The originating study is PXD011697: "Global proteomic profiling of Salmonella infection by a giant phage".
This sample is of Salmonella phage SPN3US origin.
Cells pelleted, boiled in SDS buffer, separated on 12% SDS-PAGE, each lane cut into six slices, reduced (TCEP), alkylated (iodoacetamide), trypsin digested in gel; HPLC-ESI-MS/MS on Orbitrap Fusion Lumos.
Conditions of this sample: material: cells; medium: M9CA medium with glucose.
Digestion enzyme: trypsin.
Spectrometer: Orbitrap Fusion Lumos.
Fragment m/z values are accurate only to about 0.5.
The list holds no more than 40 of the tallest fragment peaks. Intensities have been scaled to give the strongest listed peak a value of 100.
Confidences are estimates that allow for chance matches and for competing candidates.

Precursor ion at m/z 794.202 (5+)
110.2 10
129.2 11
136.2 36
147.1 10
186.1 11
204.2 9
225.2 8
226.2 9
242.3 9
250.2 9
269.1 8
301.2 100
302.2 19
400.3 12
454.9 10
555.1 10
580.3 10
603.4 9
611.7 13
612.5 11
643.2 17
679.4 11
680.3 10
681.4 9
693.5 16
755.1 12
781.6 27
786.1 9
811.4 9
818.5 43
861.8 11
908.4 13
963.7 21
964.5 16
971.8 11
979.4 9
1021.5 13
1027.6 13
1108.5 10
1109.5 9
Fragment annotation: y1 +K at 147.1 | y2 +G at 204.2 | y3 +P at 301.2 | y4 +V at 400.3 | y19^2+ at 963.7 | b5 at 580.3 | b6 +V at 679.4 | b8 +ND at 908.4 | b8^2+ at 454.9 | b9 +A at 979.4 | b10 +E at 1108.5 | b10^2+ at 555.1 | b12^2+ +NY at 693.5 | y2-H2O at 186.1 | y8-H2O or y23^3+ at 781.6 | b18^2+ or y20^2+ at 1021.5 | immonium H at 110.2 | immonium Y at 136.2 | b10 iso1 at 1109.5
Matches:
  AGQWHVNDAENYLQNADDPAHIALRPSAISLAQVPGK	good
Mods: none
Formula: C174H268N52O55
Calculated monoisotopic mass: 3965.9773 Da
Share of listed intensity explained: 57%
Bond coverage: 11 of 36